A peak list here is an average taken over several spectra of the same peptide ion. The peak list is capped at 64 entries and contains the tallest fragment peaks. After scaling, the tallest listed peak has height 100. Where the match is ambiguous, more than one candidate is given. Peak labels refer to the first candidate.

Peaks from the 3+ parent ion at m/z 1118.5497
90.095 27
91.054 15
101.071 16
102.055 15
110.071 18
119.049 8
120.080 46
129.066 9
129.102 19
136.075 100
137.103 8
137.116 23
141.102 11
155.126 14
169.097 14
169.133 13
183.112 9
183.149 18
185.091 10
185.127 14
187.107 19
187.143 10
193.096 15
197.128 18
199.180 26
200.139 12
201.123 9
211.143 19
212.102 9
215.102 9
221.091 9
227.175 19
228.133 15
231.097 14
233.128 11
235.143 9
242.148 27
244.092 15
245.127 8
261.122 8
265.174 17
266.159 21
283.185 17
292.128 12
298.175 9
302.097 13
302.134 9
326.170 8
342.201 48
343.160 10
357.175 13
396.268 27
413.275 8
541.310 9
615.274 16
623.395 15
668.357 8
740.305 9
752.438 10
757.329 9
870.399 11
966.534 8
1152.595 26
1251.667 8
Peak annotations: immonium Q = 101.071; immonium E = 102.055; immonium F = 120.080; immonium Y = 136.075; a2 = 199.180; b2 = 227.175; int AGY = 292.128; int GED = 302.097; int TEA = 302.134; b3 = 342.201; int VEN = 343.160; int ENI = 357.175
Matches:
1. LLDVPFT(+42.01)M(+15.99)ADATTLTEAGYVGEDVENIIQK(+42.01) (confidence 0.60)

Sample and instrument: Species: Escherichia coli. The spectra were recorded with HCD fragmentation.